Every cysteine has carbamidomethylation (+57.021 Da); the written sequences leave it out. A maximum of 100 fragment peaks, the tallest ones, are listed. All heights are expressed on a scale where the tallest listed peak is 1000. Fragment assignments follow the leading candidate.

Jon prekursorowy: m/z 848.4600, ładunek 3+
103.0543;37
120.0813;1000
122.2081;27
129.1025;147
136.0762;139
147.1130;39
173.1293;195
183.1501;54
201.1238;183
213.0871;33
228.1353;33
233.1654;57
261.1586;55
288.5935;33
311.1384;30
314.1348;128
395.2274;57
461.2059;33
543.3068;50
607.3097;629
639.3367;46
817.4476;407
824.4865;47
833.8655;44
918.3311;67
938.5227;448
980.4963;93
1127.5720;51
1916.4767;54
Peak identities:
m/z 147.1130: y1
m/z 395.2274: y3
m/z 607.3097: y5
m/z 817.4476: y7
m/z 980.4963: y8
m/z 1127.5720: y9
m/z 201.1238: b2
m/z 824.4865: b8
m/z 938.5227: b9
m/z 543.3068: b10^2
m/z 129.1025: y1-18
m/z 173.1293: a2
m/z 213.0871: internal-PD
m/z 228.1353: internal-IN
m/z 233.1654: internal-FL-28
m/z 261.1586: internal-FL
m/z 311.1384: internal-FY
m/z 314.1348: internal-PDT
m/z 461.2059: internal-PDTF
m/z 120.0813: imm. F
m/z 136.0762: imm. Y
Peptide call: TVVKPEGINFAFLFYPLPDTFK
How sure: 90%
Mods: none
Formula: C126H183N25O31
Monoisotopic mass: 2542.3512 Da
Bonds covered: 10 of 21
From protein: Uncharacterized protein (TPE_2369, S6A1Q5)
Observed mass: 2542.358 Da
Specificity: one end was not made by the enzyme

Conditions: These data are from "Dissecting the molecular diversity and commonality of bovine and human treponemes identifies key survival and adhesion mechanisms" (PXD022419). For digestion, trypsin was used. Acquisition instrument: Q Exactive.